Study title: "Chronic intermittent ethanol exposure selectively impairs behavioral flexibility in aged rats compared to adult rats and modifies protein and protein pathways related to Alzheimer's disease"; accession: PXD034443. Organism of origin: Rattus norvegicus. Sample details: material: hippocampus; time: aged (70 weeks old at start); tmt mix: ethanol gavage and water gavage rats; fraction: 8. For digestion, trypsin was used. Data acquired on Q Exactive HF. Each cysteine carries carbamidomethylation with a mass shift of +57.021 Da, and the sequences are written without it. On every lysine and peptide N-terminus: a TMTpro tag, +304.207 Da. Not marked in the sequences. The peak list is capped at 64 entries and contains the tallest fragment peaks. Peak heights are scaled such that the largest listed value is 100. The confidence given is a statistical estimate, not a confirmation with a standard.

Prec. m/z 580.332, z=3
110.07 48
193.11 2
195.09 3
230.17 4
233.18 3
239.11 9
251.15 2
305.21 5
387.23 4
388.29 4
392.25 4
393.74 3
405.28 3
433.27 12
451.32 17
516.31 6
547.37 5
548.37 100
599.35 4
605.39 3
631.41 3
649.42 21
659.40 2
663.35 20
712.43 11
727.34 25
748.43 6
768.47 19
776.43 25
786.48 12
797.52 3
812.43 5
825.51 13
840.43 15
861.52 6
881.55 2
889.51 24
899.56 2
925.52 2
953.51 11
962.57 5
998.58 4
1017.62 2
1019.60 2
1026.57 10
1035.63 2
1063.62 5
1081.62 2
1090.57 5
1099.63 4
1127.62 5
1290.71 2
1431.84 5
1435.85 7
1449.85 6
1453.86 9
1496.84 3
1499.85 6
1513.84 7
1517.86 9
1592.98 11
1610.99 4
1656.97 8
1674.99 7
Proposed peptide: QM(+15.99)M(+15.99)LIHTPK
Certainty: very strong
Modifications: oxidation on M2 and oxidation on M3 | Molecular formula: C64[13C]14H133N15[15N]4O20S2 | Monoisotopic mass: 1737.9767 Da | Explained intensity: 69% | Cleavages seen: 8 of 8 | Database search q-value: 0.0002 | Stretches of unproven order: none
Annotation: 451.32 is y1, 548.37 is y2, 649.42 is y3, 786.48 is y4, 393.74 is y4^2, 899.56 is y5, 387.23 is y7^3, 433.27 is b1, 727.34 is b3, 840.43 is b4, 953.51 is b5, 1090.57 is b6, 631.41 is y3-18, 768.47 is y4-18, 881.55 is y5-18, 516.31 is b2-64, 663.35 is b3-64, 776.43 is b4-64, 889.51 is b5-64, 1026.57 is b6-64, 1127.62 is b7-64, 405.28 is a1, 812.43 is a4, 925.52 is a5, 239.11 is internal-HT, 251.15 is internal-IH, 110.07 is immonium H, 305.21 is tag ion